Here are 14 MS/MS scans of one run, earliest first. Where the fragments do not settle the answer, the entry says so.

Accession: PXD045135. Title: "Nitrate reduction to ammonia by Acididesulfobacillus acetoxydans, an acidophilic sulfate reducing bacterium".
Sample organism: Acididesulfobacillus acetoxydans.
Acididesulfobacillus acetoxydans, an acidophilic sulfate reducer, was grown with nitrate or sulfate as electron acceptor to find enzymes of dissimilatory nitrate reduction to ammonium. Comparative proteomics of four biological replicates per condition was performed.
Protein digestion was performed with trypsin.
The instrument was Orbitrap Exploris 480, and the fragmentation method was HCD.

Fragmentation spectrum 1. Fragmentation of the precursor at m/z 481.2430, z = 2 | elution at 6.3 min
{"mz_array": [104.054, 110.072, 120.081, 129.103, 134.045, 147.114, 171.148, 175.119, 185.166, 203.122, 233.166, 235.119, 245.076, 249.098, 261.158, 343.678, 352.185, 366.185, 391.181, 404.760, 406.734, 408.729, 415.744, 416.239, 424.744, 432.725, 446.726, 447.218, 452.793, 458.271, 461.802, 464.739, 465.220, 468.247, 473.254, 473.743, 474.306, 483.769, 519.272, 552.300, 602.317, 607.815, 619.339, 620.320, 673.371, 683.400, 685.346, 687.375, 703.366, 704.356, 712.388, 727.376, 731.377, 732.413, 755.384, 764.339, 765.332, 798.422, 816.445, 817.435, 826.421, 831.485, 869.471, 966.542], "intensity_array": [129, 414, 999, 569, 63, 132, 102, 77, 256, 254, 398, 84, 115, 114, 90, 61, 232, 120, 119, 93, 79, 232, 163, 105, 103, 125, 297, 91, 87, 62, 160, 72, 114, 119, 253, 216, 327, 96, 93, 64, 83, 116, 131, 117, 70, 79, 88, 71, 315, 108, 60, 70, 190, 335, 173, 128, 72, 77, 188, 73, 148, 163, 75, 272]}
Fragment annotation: no assignments
Candidates, best first: no peptide assigned

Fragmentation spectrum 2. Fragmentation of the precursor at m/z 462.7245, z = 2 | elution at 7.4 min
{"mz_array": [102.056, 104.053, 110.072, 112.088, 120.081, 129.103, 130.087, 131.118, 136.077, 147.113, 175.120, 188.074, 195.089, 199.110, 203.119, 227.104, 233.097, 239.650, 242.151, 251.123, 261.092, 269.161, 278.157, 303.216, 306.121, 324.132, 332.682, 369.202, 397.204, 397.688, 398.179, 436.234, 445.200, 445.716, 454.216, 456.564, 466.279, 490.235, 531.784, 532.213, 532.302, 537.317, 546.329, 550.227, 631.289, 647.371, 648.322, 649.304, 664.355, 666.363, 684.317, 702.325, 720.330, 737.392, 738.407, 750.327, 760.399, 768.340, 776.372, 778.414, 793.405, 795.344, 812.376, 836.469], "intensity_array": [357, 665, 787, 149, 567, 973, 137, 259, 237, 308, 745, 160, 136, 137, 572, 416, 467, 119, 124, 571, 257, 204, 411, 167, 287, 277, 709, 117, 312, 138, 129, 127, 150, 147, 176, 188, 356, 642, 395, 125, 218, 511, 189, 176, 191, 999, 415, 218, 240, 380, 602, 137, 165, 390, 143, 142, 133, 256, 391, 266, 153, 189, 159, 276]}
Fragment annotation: no assignments
Candidates, best first: no confident match
Some peaks fit a peptide that may have been co-isolated: EGHPEVAEAYKR, charge 3, m/z 462.57; its peaks: 175.120 (y1); 303.216 (y2); 324.132 (b3); 466.279 (y3); 537.317 (y4); 550.227 (b5); 720.330 (b7); 737.392 (y6)

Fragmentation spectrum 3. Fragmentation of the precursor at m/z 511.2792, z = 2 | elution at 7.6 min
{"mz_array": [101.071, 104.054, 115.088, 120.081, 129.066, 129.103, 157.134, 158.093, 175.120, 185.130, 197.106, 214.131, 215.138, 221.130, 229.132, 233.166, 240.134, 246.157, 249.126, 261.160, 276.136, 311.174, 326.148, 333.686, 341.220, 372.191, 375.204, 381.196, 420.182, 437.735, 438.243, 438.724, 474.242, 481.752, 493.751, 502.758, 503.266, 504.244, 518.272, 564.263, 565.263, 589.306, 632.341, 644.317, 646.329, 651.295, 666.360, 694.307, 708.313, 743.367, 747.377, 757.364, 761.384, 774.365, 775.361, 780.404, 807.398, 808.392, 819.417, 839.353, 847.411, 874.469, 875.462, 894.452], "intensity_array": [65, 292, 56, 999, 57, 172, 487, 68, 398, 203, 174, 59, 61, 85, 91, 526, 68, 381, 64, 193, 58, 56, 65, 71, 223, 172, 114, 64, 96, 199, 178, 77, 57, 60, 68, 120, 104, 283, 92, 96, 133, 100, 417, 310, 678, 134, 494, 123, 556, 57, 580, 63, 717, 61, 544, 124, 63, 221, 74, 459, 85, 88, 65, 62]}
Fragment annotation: 120.081 (F immonium); 158.093 (y1-NH3); 175.120 (y1); 233.166 (a2); 261.160 (b2); 372.191 (b3-H2O); 375.204 (y3); 381.196 (y6 2+); 437.735 (y7 2+); 502.758 (precursor-NH3 2+); 504.244 (y4); 632.341 (y5); 743.367 (y6-H2O); 761.384 (y6); 874.469 (y7)
Candidates, best first: {"FLEKEAER": "high"}
Elemental formula: C45H72N12O15
Residues the ladder does not order: A6-E7

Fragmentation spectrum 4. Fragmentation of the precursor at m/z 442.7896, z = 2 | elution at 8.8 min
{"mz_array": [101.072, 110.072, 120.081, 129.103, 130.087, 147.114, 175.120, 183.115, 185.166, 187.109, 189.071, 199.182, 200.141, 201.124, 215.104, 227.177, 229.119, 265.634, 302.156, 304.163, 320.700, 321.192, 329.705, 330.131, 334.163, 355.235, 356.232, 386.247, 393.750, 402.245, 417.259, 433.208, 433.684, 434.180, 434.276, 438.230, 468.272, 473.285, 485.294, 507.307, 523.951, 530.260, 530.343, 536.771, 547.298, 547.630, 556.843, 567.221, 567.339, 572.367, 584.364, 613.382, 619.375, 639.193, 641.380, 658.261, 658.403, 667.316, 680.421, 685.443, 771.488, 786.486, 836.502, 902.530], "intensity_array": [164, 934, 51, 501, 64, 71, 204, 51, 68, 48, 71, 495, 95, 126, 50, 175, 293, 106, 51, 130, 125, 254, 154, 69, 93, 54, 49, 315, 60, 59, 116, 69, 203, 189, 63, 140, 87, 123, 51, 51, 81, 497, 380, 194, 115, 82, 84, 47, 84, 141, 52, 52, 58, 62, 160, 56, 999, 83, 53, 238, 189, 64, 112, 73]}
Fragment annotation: 101.072 (Q immonium); 129.103 (y1-H2O); 130.087 (y1-NH3); 147.114 (y1); 199.182 (a2); 227.177 (b2); 321.192 (y5-NH3 2+); 329.705 (y5 2+); 355.235 (b3); 386.247 (y6 2+); 417.259 (y3); 434.276 (precursor-NH3 2+); 530.343 (y4); 641.380 (y5-NH3); 658.403 (y5); 771.488 (y6)
Candidates, best first: {"LLQINRK": "high"}
Elemental formula: C39H73N13O10
Residues the ladder does not order: N5-R6

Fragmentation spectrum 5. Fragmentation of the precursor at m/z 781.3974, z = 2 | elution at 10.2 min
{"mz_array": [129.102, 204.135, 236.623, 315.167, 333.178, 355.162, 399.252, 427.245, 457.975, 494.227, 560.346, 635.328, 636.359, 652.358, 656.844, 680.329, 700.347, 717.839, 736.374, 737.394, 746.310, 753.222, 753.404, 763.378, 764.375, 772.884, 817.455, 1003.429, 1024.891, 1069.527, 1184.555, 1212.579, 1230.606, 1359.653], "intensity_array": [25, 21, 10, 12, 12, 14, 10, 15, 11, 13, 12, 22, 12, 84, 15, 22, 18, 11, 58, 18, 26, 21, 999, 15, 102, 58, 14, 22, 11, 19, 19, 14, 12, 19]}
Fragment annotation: no assignments
Candidates, best first: unknown
Some peaks fit a peptide that may have been co-isolated: YSKDHDWAKVEGK, charge 2, m/z 781.89; its peaks: 204.135 (y2); 333.178 (y3); 494.227 (b4); 746.310 (b6); 817.455 (y7); 1003.429 (b8)

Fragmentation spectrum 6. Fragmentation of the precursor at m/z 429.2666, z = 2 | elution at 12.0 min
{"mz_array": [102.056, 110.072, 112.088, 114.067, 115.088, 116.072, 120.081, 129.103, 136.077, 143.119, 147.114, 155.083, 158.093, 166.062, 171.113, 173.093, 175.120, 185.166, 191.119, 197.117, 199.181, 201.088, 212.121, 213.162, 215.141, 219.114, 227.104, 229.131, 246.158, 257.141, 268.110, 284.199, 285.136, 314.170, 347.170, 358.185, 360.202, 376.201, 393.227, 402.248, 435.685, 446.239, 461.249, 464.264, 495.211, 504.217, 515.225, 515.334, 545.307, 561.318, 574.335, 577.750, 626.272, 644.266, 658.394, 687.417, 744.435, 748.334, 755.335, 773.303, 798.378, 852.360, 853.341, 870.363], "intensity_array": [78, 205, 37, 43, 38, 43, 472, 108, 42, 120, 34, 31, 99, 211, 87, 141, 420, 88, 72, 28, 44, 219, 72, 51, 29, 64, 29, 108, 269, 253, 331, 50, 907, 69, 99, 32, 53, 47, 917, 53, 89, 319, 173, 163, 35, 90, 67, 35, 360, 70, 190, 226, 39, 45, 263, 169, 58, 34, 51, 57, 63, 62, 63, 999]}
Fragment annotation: 112.088 (R-NH3 immonium); 143.119 (a2); 158.093 (y1-NH3); 171.113 (b2); 175.120 (y1); 229.131 (y2-NH3); 246.158 (y2); 402.248 (y4); 515.334 (y5); 687.417 (y7); 744.435 (y8)
Candidates, best first: {"IGTAIGVAR": "high", "AVILTGAGR": "very low"}
Elemental formula: C37H68N12O11
Residues the ladder does not order: T3-A4, G6-V7
Likely interfering peptide: AEIVVGDR, charge 2, m/z 429.74; its peaks: 201.088 (b2); 314.170 (b3); 347.170 (y3); 446.239 (y4); 545.307 (y5); 658.394 (y6)

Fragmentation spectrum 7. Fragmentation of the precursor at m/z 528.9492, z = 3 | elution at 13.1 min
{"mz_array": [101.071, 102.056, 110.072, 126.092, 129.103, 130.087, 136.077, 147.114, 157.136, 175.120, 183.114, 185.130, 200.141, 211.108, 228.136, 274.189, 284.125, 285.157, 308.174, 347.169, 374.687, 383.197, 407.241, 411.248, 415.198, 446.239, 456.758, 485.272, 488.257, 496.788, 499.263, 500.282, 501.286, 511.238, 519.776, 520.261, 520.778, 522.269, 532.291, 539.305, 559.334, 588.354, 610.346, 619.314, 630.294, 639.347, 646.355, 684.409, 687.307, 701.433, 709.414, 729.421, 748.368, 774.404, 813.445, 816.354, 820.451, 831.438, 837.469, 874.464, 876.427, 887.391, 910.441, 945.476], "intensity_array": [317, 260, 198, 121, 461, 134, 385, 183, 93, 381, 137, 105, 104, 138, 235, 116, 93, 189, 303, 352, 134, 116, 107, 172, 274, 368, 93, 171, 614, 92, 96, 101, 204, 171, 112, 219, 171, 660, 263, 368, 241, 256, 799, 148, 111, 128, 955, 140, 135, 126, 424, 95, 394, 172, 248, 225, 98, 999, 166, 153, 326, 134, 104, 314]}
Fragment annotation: 101.071 (Q immonium); 102.056 (E immonium); 110.072 (H immonium); 126.092 (K(ac)-NH3 immonium); 175.120 (y1); 274.189 (y2); 308.174 (b2); 374.687 (b6 2+); 407.241 (b3); 411.248 (y3); 488.257 (b8 2+); 522.269 (b4); 532.291 (y9 2+); 539.305 (y4); 610.346 (y5); 709.414 (y6); 748.368 (b6); 820.451 (y7-NH3); 837.469 (y7); 876.427 (b7)
Candidates, best first: {"K[+42.0106]HVDPEQVAQHVR": "high"}
Elemental formula: C68H109N23O21
Residues the ladder does not order: K1-H2, P5-E6

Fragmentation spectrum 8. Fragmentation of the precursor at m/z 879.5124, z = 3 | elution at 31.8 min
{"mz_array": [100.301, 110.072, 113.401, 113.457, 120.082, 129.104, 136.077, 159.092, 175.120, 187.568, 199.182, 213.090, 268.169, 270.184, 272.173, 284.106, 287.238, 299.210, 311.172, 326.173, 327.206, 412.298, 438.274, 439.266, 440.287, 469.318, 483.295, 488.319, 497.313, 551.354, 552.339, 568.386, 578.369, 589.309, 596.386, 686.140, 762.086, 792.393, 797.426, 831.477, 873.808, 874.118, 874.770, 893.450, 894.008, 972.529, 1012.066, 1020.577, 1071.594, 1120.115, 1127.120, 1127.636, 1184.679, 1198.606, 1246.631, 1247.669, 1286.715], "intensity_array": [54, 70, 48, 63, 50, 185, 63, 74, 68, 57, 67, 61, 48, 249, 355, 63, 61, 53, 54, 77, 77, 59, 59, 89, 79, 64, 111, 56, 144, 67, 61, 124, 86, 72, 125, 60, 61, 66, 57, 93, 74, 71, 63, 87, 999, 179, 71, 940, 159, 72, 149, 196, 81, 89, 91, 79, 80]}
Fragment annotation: no assignments
Candidates, best first: no peptide assigned

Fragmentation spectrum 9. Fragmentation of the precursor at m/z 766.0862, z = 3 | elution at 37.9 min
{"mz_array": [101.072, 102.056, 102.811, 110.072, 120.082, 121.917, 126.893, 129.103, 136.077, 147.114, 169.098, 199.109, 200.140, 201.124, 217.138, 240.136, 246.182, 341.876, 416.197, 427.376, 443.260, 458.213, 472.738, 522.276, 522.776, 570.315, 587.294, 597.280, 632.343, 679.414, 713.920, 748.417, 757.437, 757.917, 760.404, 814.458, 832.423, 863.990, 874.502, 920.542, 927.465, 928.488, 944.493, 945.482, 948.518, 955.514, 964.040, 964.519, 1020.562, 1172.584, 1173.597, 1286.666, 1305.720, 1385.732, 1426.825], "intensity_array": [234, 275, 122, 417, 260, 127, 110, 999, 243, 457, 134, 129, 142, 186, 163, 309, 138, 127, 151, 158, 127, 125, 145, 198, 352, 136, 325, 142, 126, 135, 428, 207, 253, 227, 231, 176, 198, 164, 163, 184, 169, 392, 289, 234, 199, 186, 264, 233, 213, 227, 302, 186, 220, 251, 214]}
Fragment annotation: no assignments
Candidates, best first: no confident match

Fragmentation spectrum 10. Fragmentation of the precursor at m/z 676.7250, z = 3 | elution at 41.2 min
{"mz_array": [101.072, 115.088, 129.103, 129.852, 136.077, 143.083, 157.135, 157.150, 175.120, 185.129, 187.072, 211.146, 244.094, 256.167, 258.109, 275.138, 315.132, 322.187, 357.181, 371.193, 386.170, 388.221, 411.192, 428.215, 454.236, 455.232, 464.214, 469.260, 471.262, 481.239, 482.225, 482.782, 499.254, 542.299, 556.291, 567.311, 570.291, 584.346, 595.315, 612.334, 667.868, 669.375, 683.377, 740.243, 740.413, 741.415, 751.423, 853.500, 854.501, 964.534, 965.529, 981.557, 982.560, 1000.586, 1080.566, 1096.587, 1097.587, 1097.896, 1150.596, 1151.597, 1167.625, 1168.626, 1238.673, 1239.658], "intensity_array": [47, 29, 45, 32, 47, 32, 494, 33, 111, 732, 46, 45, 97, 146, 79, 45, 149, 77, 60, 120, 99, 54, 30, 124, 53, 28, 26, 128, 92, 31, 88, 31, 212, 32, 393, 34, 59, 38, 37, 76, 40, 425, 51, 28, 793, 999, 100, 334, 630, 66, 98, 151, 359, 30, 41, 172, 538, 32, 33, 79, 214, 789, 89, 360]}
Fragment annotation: no assignments
Candidates, best first: none found
Some peaks fit a peptide that may have been co-isolated: IAADQLALSFFR, charge 2, m/z 676.38; its peaks: 175.120 (y1); 185.129 (b2); 256.167 (b3); 322.187 (y2); 371.193 (b4); 499.254 (b5); 556.291 (y4); 612.334 (b6); 669.375 (y5); 683.377 (b7); 740.413 (y6); 981.557 (y8)

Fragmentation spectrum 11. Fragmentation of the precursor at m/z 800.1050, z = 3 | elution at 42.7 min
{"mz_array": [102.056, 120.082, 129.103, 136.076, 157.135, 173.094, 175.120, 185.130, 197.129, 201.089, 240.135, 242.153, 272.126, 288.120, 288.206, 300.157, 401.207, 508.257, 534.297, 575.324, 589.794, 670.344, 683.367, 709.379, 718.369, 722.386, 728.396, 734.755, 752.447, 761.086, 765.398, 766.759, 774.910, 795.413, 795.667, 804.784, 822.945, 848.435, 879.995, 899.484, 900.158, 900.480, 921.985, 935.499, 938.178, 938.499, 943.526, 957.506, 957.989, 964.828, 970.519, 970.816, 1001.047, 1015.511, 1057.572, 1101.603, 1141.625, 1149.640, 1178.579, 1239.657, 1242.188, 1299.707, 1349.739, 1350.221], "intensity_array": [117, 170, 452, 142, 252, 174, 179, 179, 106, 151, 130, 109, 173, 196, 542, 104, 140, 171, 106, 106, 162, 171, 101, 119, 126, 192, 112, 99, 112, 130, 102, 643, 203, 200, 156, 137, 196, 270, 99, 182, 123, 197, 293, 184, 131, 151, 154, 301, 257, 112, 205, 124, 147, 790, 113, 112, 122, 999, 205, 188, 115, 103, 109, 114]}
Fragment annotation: no assignments
Candidates, best first: unidentified

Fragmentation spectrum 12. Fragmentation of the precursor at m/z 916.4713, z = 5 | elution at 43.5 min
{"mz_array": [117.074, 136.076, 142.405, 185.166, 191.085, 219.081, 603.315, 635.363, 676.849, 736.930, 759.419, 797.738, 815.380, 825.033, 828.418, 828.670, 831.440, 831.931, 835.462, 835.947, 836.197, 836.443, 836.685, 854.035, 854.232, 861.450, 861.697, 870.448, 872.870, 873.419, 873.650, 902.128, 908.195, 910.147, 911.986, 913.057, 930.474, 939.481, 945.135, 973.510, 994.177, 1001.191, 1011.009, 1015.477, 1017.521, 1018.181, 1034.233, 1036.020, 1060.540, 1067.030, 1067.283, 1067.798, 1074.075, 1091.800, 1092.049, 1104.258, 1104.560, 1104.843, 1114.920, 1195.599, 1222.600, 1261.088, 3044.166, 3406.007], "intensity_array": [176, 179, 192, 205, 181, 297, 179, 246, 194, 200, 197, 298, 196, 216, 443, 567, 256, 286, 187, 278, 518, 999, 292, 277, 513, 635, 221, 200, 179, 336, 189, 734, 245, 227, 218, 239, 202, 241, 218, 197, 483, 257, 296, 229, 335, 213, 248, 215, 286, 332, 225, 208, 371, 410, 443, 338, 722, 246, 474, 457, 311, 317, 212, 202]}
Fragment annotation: no assignments
Candidates, best first: none found

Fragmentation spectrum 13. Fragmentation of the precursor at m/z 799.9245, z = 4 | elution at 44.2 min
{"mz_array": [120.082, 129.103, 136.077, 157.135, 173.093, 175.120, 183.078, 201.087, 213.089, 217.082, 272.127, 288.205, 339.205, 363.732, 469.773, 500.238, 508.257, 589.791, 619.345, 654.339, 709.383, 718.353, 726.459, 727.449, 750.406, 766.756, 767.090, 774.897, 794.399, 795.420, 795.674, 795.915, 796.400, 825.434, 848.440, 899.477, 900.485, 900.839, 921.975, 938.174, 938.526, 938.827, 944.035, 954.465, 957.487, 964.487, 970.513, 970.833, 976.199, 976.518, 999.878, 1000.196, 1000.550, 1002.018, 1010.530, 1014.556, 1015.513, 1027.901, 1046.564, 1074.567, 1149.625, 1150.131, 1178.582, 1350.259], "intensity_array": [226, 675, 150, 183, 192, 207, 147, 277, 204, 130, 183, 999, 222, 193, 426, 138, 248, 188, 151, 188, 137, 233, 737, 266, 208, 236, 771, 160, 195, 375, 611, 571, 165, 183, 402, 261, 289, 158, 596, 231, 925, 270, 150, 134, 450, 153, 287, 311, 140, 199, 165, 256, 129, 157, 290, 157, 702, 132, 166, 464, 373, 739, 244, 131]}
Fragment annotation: no assignments
Candidates, best first: unassigned

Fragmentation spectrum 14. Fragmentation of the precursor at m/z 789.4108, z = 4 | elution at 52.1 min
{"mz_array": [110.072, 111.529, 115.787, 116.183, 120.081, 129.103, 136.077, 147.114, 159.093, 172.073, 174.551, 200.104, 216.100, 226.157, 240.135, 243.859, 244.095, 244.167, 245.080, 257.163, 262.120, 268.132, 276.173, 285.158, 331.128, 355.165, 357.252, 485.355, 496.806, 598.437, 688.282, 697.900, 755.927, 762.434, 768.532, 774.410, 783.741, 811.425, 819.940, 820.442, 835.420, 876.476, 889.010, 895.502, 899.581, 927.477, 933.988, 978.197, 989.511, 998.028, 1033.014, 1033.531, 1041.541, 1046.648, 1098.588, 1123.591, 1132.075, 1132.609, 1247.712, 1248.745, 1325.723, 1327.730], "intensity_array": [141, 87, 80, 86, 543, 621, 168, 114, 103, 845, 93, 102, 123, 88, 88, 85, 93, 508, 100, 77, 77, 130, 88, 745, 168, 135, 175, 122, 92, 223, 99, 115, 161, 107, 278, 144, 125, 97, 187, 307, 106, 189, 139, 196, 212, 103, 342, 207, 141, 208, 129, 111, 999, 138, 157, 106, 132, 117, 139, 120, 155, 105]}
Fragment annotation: no assignments
Candidates, best first: unknown
Some peaks fit a peptide that may have been co-isolated: NGLSQDIDEFSNFMAVLKLPK, charge 3, m/z 789.41; its peaks: 147.114 (y1); 172.073 (b2); 244.167 (y2); 285.158 (b3); 357.252 (y3); 768.532 (y7); 1046.648 (y9); 1247.712 (y11)